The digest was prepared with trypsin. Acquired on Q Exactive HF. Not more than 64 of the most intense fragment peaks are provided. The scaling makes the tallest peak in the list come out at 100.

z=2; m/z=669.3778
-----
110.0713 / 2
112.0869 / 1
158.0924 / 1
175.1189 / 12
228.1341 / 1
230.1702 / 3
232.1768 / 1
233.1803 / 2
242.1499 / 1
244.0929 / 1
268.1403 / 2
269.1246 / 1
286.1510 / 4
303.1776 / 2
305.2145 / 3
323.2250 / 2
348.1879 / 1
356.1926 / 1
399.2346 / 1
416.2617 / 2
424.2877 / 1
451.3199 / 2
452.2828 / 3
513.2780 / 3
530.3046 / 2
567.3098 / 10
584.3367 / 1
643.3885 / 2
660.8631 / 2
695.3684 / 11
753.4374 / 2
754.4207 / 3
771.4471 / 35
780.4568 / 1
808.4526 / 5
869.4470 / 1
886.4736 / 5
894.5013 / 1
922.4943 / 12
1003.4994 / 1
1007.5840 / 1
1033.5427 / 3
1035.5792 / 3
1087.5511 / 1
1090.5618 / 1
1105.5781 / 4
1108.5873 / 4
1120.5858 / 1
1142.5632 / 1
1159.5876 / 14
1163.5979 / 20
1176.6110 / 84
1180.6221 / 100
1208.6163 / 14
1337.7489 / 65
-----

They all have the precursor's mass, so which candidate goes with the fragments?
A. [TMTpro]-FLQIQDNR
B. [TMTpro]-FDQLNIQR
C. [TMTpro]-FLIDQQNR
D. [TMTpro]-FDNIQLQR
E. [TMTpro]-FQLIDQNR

(B)

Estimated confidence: 99%
Assigned peaks: y1 at 175.12 | y2 at 303.18 | y3 at 416.26 | y4 at 530.30 | y5 at 643.39 | y6 at 771.45 | y7 at 886.47 | b1 at 452.28 | b2 at 567.31 | b3 at 695.37 | b4 at 808.45 | b5 at 922.49 | b6 at 1035.58 | y1-NH3 at 158.09 | y2-NH3 at 286.15 | y3-NH3 at 399.23 | y4-NH3 at 513.28 | y6-NH3 at 754.42 | y7-NH3 at 869.45 | a1 at 424.29 | a4 at 780.46 | a5 at 894.50 | a6 at 1007.58 | prec-NH3^2 at 660.86 | prec at 1337.75 | internal QLN at 356.19 | immonium R-NH3 at 112.09 | cleaved tag at 305.21